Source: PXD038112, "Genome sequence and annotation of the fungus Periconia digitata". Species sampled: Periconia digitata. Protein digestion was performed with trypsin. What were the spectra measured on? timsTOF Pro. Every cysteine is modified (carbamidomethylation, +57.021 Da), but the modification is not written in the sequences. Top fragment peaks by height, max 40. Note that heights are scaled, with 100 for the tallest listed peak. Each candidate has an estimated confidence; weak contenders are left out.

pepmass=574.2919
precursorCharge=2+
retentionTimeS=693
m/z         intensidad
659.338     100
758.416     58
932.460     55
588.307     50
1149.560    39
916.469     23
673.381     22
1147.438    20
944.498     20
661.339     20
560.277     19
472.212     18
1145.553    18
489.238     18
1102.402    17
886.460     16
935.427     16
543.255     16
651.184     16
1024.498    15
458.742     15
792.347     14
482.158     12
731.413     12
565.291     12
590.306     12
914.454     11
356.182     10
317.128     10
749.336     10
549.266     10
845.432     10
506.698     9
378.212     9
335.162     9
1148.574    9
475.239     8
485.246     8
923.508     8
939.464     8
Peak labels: b5-NH3+ 472.212 | b5+ 489.238 | b6-NH3+ 543.255 | b6+ 560.277 | prec-H2O++ 565.291 | y8+ 588.307 | y9+ 659.338 | y10+ 758.416 | y11+ 886.460
Candidate peptides:
- GFGQVAGGGGAAAK (prob. 0.90)
Calculated monoisotopic mass: 1146.5782 Da; Precursor mass error: -7.8 ppm; Bonds covered: 4 of 13; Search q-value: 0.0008; Source protein: Arf-GAP domain-containing protein (PDIGIT_LOCUS10279, A0A9W4UJL5); Observed mass: 1146.569 Da; Order not shown by the fragments: G1-G3, G7-K14